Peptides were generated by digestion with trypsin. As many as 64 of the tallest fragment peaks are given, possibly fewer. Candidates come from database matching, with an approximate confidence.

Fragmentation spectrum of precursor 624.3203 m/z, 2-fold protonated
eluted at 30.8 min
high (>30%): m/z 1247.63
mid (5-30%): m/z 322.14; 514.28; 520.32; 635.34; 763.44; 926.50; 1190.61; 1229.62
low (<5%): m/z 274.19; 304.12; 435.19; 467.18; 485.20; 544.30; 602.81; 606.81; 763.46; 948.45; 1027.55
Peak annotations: y2 +VR 274.19, y4 +FV 520.32, y5 +D 635.34, y6 +K 763.44, y7 +Y 926.50, y8 +T 1027.55, y8²⁺ 514.28, y9 +Y 1190.61, b3 +GYT 322.14, b4 +Y 485.20, b3-H2O 304.12, p 1247.63
Interpretation: GYTYKDFVVR
Confidence: 99%
Formula: C59H86N14O16; Calculated monoisotopic mass: 1246.6346 Da; Explained intensity: 89%; Cleavages seen: 7 of 9; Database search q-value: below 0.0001; Precursor neutral mass: 1246.626 Da